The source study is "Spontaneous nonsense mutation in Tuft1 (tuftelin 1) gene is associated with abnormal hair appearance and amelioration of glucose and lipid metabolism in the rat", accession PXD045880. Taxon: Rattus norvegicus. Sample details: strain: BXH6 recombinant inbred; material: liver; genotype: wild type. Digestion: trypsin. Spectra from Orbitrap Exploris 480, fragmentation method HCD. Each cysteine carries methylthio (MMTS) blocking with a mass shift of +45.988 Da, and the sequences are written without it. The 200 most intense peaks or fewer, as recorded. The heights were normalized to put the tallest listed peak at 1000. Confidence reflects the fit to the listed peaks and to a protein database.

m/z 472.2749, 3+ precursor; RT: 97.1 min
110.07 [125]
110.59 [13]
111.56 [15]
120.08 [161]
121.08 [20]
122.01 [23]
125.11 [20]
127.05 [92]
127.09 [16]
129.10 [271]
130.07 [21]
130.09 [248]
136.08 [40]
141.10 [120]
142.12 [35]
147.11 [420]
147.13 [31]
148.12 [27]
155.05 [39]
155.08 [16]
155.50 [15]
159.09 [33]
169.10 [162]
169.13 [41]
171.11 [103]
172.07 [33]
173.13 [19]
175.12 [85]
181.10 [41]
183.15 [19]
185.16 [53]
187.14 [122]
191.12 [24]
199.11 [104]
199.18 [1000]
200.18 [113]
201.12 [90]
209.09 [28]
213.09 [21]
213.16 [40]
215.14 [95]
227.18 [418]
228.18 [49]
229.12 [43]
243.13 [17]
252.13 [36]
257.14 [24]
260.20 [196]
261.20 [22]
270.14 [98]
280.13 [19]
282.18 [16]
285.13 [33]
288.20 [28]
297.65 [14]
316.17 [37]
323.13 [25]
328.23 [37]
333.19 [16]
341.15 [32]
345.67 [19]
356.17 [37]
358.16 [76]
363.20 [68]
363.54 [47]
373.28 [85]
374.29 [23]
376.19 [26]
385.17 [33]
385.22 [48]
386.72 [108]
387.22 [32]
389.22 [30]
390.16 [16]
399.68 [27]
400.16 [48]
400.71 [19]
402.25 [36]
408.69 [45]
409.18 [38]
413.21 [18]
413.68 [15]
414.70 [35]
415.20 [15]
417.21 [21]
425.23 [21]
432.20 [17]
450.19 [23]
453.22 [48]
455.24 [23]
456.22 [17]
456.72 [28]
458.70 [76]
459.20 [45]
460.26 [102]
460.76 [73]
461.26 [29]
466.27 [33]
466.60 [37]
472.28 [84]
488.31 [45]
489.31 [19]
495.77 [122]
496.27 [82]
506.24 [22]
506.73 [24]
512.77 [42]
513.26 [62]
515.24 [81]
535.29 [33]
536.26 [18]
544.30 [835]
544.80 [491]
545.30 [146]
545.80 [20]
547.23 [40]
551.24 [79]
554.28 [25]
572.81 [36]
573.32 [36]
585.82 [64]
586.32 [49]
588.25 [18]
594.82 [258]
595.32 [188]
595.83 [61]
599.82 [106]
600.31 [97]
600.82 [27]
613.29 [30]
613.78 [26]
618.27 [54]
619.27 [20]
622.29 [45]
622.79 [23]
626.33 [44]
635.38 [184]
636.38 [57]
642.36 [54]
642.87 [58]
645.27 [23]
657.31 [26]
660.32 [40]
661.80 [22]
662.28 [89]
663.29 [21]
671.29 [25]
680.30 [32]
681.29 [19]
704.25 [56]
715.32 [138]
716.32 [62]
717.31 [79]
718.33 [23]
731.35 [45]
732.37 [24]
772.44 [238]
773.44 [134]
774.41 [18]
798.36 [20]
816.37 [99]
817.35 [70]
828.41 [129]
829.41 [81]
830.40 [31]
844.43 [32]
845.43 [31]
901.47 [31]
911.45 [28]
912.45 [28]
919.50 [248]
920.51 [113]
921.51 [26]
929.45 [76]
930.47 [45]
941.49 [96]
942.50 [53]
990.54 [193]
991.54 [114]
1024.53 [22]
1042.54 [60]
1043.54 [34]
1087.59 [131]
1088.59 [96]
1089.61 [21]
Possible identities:
1. LLTPAFHFDILK (0.99)
PTMs: none | Elemental formula: C70H107N15O16 | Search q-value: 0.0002 | Order not shown by the fragments: none
What each peak is:
147.11 → y1
260.20 → y2
373.28 → y3
187.14 → y3++
488.31 → y4
635.38 → y5
772.44 → y6
386.72 → y6++
919.50 → y7
460.26 → y7++
990.54 → y8
495.77 → y8++
1087.59 → y9
544.30 → y9++
363.20 → y9+++
594.82 → y10++
227.18 → b2
328.23 → b3
1042.54 → b9
129.10 → y1-H2O
130.09 → y1-NH3
535.29 → y9-H2O++
585.82 → y10-H2O++
642.36 → y11-H2O++
1024.53 → b9-H2O
512.77 → b9-H2O++
199.18 → a2
466.27 → parent-H2O+++
466.60 → parent-NH3+++
141.10 → internal PA-CO
169.10 → internal PA
171.11 → internal TP-CO
181.10 → internal TP-H2O
199.11 → internal TP
201.12 → internal DI-CO
215.14 → internal LT
229.12 → internal DI
252.13 → internal TPA-H2O
257.14 → internal FH-CO
270.14 → internal TPA
285.13 → internal FH
316.17 → internal PAF
376.19 → internal FDI
400.16 → internal HFD
432.20 → internal FHF
453.22 → internal PAFH
547.23 → internal FHFD
715.32 → internal PAFHFD
110.07 → H immonium
120.08 → F immonium
121.08 → F immonium M+1
148.12 → y1 M+1
200.18 → a2 M+1
228.18 → b2 M+1
261.20 → y2 M+1
363.54 → y9+++ M+1
374.29 → y3 M+1
387.22 → y6++ M+1
460.76 → y7++ M+1
461.26 → y7++ M+2
496.27 → y8++ M+1
544.80 → y9++ M+1
545.30 → y9++ M+2
545.80 → y9++ M+3
586.32 → y10-H2O++ M+1
595.32 → y10++ M+1
595.83 → y10++ M+2
636.38 → y5 M+1
642.87 → y11-H2O++ M+1
716.32 → internal PAFHFD M+1
773.44 → y6 M+1
920.51 → y7 M+1
921.51 → y7 M+2
991.54 → y8 M+1
1043.54 → b9 M+1
1088.59 → y9 M+1